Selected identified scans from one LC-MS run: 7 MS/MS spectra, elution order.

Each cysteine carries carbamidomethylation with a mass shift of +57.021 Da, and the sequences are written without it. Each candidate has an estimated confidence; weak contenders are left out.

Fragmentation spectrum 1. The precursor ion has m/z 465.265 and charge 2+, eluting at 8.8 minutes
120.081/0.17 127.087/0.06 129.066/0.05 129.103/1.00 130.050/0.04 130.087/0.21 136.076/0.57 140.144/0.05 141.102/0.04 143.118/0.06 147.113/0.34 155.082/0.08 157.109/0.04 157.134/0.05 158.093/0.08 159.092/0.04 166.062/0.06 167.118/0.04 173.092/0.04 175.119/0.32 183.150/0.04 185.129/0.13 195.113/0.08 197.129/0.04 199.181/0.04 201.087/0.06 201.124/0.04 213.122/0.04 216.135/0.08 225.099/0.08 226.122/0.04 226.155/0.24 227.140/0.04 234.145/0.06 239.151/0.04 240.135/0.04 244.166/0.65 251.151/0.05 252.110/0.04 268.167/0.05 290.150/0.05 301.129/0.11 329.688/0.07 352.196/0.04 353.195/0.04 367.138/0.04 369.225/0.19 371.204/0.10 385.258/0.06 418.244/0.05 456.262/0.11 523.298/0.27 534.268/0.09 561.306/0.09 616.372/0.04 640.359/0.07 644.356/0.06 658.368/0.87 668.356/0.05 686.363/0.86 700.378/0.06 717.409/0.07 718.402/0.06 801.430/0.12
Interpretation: (ac)-AVRPGYPK (confidence 0.85)
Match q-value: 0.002
Neutral mass: 928.515 Da
Peaks accounted for: [(127.087, "int(PG-CO)"), (129.103, "y1-H2O"), (130.087, "y1-NH3"), (136.076, "Y immonium"), (147.113, "y1"), (155.082, "int(PG)"), (185.129, "a2"), (195.113, "b2-H2O"), (213.122, "b2"), (226.155, "y2-H2O"), (227.140, "y2-NH3"), (244.166, "y2"), (352.196, "b3-NH3"), (369.225, "b3"), (456.262, "p-H2O 2+"), (523.298, "b5"), (561.306, "y5"), (658.368, "a6"), (668.356, "b6-H2O"), (686.363, "b6"), (700.378, "y6-NH3"), (717.409, "y6")]

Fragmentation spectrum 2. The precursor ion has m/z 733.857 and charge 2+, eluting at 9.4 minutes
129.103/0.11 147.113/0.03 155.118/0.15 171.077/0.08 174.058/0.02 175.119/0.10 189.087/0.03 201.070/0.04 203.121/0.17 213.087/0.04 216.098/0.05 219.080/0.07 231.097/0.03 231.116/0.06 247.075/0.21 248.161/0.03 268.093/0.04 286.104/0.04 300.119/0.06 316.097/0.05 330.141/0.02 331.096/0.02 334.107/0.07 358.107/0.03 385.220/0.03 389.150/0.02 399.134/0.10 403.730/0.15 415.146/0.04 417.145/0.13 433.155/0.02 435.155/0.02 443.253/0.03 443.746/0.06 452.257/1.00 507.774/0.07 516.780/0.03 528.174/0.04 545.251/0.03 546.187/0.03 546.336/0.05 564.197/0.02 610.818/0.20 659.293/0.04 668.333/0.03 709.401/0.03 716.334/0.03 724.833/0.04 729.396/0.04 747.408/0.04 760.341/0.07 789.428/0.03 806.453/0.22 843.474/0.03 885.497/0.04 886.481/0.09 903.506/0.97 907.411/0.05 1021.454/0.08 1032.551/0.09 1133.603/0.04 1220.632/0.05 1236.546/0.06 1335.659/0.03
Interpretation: MDSTEPPYSQK(me2)R (confidence 0.85)
Neutral mass: 1465.699 Da
Peaks accounted for: [(171.077, "int(ST-H2O)"), (175.119, "y1"), (189.087, "int(ST)"), (213.087, "int(TE-H2O)"), (216.098, "int(SQ)"), (219.080, "a2"), (231.097, "int(TE)"), (247.075, "b2"), (316.097, "b3-H2O"), (334.107, "b3"), (403.730, "y6 2+"), (417.145, "b4-H2O"), (433.155, "int(DSTE)"), (435.155, "b4"), (443.253, "y7-H2O 2+"), (443.746, "y7-NH3 2+"), (452.257, "y7 2+"), (507.774, "y8-H2O 2+"), (516.780, "y8 2+"), (546.187, "b5-H2O"), (546.336, "y4"), (564.197, "b5"), (610.818, "y10 2+"), (668.333, "y11 2+"), (709.401, "y5"), (729.396, "int(PPYSQK(me2))"), (789.428, "y6-NH3"), (806.453, "y6"), (885.497, "y7-H2O"), (886.481, "y7-NH3"), (903.506, "y7"), (1032.551, "y8"), (1133.603, "y9"), (1220.632, "y10"), (1335.659, "y11")]

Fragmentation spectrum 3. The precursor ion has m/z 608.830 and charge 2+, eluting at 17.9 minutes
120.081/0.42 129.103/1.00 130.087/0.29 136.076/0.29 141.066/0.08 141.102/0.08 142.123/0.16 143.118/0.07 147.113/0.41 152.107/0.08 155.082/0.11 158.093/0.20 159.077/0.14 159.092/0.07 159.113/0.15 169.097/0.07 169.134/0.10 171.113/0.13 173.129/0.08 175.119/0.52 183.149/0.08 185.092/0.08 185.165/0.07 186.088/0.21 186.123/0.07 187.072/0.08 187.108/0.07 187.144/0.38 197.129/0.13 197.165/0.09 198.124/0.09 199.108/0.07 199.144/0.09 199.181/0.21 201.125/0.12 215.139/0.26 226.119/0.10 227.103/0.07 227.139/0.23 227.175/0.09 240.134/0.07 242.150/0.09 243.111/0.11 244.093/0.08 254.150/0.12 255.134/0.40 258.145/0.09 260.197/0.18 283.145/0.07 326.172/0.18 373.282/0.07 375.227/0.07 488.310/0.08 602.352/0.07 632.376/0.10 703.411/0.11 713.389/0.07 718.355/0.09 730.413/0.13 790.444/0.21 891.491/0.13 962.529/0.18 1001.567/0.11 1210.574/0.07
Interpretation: (+26)-IDATSASVLASR (confidence 0.85)
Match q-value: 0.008
Neutral mass: 1215.645 Da
Peaks accounted for: [(158.093, "y1-NH3"), (175.119, "y1"), (227.139, "a2"), (240.134, "int(ASV-H2O)"), (255.134, "b2"), (258.145, "int(ASV)"), (326.172, "b3"), (632.376, "y6"), (703.411, "y7"), (790.444, "y8"), (891.491, "y9"), (962.529, "y10")]

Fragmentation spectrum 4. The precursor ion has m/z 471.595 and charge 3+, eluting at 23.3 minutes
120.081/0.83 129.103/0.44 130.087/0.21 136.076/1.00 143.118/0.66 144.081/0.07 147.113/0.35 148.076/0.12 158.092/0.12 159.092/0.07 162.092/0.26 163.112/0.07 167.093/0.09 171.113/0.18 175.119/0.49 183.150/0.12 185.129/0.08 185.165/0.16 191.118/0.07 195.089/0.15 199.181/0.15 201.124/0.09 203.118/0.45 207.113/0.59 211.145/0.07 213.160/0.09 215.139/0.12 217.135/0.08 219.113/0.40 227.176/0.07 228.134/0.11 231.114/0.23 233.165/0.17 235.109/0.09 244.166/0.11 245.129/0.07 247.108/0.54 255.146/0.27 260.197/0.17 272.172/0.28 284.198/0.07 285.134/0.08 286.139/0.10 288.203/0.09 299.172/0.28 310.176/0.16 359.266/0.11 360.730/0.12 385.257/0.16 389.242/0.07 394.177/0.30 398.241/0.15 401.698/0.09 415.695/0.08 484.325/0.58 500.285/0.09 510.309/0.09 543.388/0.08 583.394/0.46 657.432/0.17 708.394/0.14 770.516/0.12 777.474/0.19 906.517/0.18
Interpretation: (+26)-YGFIEGHVVIPR (confidence 0.85)
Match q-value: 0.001
Neutral mass: 1411.763 Da
Peaks accounted for: [(120.081, "F immonium"), (136.076, "Y immonium"), (158.092, "y1-NH3"), (162.092, "a1"), (167.093, "int(GH-CO)"), (175.119, "y1"), (183.150, "int(IP-CO)"), (185.165, "int(VI-CO)"), (195.089, "int(GH)"), (211.145, "int(IP)"), (213.160, "int(VI)"), (219.113, "a2"), (247.108, "b2"), (255.146, "y2-NH3"), (272.172, "y2"), (360.730, "y6 2+"), (385.257, "y3"), (389.242, "y7 2+"), (394.177, "b3"), (415.695, "b7 2+"), (484.325, "y4"), (510.309, "y9 2+"), (583.394, "y5"), (777.474, "y7"), (906.517, "y8")]

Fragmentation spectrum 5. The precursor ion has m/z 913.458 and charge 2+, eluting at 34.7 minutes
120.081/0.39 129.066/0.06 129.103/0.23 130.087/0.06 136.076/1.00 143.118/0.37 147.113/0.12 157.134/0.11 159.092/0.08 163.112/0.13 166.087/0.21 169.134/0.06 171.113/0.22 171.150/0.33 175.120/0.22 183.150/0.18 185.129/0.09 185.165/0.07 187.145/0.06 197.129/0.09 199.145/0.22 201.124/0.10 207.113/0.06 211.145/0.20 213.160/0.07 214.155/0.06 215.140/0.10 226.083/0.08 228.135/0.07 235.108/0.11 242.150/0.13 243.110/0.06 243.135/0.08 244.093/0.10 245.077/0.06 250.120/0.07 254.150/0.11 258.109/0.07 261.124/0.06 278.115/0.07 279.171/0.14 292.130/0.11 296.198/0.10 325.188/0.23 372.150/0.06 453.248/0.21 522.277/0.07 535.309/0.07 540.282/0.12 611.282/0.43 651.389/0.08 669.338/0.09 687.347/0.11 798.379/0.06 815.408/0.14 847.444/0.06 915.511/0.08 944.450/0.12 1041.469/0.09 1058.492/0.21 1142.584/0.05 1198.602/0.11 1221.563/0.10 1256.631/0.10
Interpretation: VVPLNQSFQENYAGIF (confidence 0.85)
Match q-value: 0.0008
Neutral mass: 1824.901 Da
Peptide ends: one end was not made by the enzyme
Peaks accounted for: [(120.081, "F immonium"), (136.076, "Y immonium"), (166.087, "y1"), (171.150, "a2"), (199.145, "b2"), (242.150, "int(AGI)"), (279.171, "y2"), (292.130, "int(YAG)"), (296.198, "b3"), (325.188, "int(PLN)"), (372.150, "int(QEN)"), (453.248, "int(PLNQ)"), (540.282, "int(PLNQS)"), (651.389, "b6"), (687.347, "int(PLNQSF)"), (1142.584, "b10"), (1256.631, "b11")]

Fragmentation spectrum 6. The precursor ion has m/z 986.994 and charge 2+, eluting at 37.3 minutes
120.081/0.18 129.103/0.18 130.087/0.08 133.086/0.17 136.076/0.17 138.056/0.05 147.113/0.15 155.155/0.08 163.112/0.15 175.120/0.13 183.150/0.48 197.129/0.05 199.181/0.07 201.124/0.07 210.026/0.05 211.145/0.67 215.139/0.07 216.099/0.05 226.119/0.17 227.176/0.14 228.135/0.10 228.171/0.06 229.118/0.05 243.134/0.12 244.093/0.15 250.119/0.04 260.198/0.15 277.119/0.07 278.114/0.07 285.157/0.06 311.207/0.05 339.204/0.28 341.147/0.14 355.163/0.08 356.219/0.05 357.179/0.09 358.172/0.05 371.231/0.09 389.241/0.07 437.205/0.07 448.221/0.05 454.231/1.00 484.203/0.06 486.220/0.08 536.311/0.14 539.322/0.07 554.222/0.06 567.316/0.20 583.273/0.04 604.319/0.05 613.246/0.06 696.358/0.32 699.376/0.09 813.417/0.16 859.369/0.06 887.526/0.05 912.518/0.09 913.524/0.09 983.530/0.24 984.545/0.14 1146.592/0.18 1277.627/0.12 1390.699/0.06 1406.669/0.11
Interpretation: (+26)-IAQDLEMYGINYFEIK (confidence 0.90)
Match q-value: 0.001
Neutral mass: 1971.973 Da
Peaks accounted for: [(120.081, "F immonium"), (129.103, "y1-H2O"), (130.087, "y1-NH3"), (136.076, "Y immonium"), (147.113, "y1"), (183.150, "a2"), (201.124, "int(DL-CO)"), (211.145, "b2"), (215.139, "int(LE-CO)"), (216.099, "int(QD-CO)"), (228.135, "int(IN)"), (229.118, "int(DL)"), (243.134, "int(LE)"), (244.093, "int(QD)"), (250.119, "int(NY-CO)"), (260.198, "y2"), (277.119, "int(FE)"), (278.114, "int(NY)"), (285.157, "int(GIN)"), (311.207, "a3"), (339.204, "b3"), (357.179, "int(QDL)"), (371.231, "y3-H2O"), (389.241, "y3"), (437.205, "b4-NH3"), (448.221, "int(YGIN)"), (454.231, "b4"), (486.220, "int(QDLE)"), (536.311, "y4"), (539.322, "a5"), (554.222, "int(NYFE)"), (567.316, "b5"), (696.358, "b6"), (699.376, "y5"), (813.417, "y6"), (983.530, "y8"), (1146.592, "y9"), (1277.627, "y10"), (1406.669, "y11")]

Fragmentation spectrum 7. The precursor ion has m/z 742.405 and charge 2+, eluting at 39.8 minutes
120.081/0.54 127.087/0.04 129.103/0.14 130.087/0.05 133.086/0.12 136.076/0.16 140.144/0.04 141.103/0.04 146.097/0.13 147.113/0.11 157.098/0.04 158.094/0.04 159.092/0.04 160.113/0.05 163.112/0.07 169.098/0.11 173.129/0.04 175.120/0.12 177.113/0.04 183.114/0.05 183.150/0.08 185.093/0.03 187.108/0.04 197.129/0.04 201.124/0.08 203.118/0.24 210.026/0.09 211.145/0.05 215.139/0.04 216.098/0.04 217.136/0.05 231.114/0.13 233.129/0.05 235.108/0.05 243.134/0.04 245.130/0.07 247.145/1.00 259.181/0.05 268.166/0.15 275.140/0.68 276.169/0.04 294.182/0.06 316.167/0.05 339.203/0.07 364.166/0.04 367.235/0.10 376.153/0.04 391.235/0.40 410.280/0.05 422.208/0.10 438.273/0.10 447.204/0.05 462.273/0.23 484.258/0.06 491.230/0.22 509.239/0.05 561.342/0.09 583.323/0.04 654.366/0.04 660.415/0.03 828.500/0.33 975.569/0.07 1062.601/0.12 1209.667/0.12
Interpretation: (+26)-TFFSFPAVVAPFK (confidence 0.85)
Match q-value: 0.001
Neutral mass: 1482.795 Da
Peaks accounted for: [(120.081, "F immonium"), (129.103, "y1-H2O"), (130.087, "y1-NH3"), (141.103, "int(PA-CO)"), (147.113, "y1"), (169.098, "int(PA)"), (217.136, "int(FP-CO)"), (235.108, "int(FS)"), (245.130, "int(FP)"), (247.145, "a2"), (268.166, "int(PAV)"), (275.140, "b2"), (276.169, "y2-H2O"), (294.182, "y2"), (316.167, "int(FPA)"), (367.235, "int(PAVV)"), (391.235, "y3"), (422.208, "b3"), (438.273, "int(PAVVA)"), (462.273, "y4"), (491.230, "b4-H2O"), (509.239, "b4"), (561.342, "y5"), (660.415, "y6"), (828.500, "y8"), (975.569, "y9"), (1062.601, "y10"), (1209.667, "y11")]

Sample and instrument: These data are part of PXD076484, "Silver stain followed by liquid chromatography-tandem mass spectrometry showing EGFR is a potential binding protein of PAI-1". Sampled organism(s): Homo sapiens. Sample details: strain: Panc-1; material: pancreatic ductal adenocarcinoma cells; treatment: pull-down with bait Flag-PAI-1; extract: anti-Flag immunoprecipitate. The sample was digested using trypsin. Fragmentation: HCD; instrument: Q Exactive Plus.